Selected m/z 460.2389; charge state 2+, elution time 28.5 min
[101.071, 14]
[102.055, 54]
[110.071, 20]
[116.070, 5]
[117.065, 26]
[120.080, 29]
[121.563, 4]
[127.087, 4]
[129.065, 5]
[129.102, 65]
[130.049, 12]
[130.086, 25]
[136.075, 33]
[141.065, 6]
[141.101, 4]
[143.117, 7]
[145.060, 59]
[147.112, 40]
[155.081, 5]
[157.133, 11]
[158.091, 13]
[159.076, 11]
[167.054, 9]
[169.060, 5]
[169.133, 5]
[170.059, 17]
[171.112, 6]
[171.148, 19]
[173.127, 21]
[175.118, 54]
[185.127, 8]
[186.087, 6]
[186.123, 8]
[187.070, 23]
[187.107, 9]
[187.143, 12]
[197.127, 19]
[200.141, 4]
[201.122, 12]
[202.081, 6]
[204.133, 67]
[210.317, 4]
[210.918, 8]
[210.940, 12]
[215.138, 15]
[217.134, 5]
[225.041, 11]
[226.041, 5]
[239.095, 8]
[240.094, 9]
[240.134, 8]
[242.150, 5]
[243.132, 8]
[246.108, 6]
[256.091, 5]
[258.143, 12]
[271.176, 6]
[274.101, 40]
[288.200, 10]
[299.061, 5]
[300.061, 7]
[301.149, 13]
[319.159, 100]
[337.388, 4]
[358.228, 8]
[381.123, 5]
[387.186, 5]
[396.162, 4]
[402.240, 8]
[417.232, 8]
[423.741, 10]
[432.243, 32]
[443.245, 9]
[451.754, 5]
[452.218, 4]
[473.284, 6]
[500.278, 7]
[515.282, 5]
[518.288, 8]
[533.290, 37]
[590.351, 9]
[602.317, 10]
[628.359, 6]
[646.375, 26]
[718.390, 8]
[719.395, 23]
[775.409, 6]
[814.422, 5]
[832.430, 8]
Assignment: SGELTLDGK, near certain
Calculated mass: 918.4658 Da
Mass error: -2.8 ppm
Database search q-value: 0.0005
Precursor neutral mass: 918.463 Da
Order not shown by the fragments: none
Interpreted peaks: y1 +K = 147.112; y2 +G = 204.133; y3 +D = 319.159; y4 +L = 432.243; y5 +T = 533.290; y6 +L = 646.375; y7 +E = 775.409; y8 +G = 832.430; b2 +SG = 145.060; b3 +E = 274.101; b4 +L = 387.186; y1-H2O = 129.102; y1-NH3 = 130.086; y2-H2O = 186.123; y2-NH3 = 187.107; y3-H2O = 301.149; y5-H2O = 515.282; y5-H2O^2 = 258.143; y6-H2O = 628.359; y8-H2O = 814.422; b3-H2O = 256.091; a2 = 117.065; a3 = 246.108; int. LTLD = 443.245; imm E = 102.055

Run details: Peptides were generated by digestion with trypsin. Which instrument? Q Exactive HF-X.